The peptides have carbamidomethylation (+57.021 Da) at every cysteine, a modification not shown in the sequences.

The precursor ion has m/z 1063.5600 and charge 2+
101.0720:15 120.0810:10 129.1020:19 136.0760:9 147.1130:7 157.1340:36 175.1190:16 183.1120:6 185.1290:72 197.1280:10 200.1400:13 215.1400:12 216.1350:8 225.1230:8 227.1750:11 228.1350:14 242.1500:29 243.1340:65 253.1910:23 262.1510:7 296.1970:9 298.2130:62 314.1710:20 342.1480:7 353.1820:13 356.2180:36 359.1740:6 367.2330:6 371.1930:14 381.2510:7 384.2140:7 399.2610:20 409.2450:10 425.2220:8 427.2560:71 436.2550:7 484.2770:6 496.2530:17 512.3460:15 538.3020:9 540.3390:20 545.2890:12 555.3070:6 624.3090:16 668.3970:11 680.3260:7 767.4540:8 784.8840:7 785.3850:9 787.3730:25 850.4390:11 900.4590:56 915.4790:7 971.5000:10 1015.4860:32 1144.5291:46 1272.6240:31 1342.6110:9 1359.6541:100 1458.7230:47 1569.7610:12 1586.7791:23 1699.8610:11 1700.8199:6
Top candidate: ALLELQVSKEDLYQSFSR - 99%
Mods: none | Formula: C95H152N24O31 | Theoretical neutral mass: 2125.1055 Da | Precursor error: -0.0 ppm | Share of listed intensity explained: 84% | Backbone bonds with an ion: 15 of 17 | Source protein: Elongation factor 2 (cot-3, Q96X45) | Observed mass: 2125.105 Da | Stretches of unproven order: A1-L2, S15-F16
Matched peaks: 175.1190 = y1, 262.1510 = y2, 496.2530 = y4, 624.3090 = y5, 787.3730 = y6, 900.4590 = y7, 1015.4860 = y8, 1144.5291 = y9, 1272.6240 = y10, 1359.6541 = y11, 680.3260 = y11++, 1458.7230 = y12, 1586.7791 = y13, 1699.8610 = y14, 850.4390 = y14++, 971.5000 = y16++, 185.1290 = b2, 298.2130 = b3, 427.2560 = b4, 540.3390 = b5, 668.3970 = b6, 1569.7610 = y13-NH3, 784.8840 = y13-H2O++, 785.3850 = y13-NH3++, 409.2450 = b4-H2O, 157.1340 = a2, 399.2610 = a4, 512.3460 = a5, 200.1400 = int(QV-CO), 215.1400 = int(LE-CO), 216.1350 = int(SK), 225.1230 = int(LE-H2O), 227.1750 = int(LL), 228.1350 = int(QV), 242.1500 = int(LQ), 243.1340 = int(LE), 353.1820 = int(ELQ-H2O), 356.2180 = int(LLE), 371.1930 = int(ELQ), 484.2770 = int(LELQ), 101.0720 = imm(Q), 120.0810 = imm(F), 136.0760 = imm(Y)

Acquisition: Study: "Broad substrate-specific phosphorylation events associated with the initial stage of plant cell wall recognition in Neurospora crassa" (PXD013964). Material from Neurospora crassa was analysed. Sample conditions: strain: FGSC 2489; genotype: wild type; medium: Vogel's salts, pre-grown on 2% sucrose; treatment: D-galacturonic acid + L-rhamnose; dose: 1 mM each; time: 2 minute. Peptides were generated by digestion with trypsin. The instrument was Q Exactive.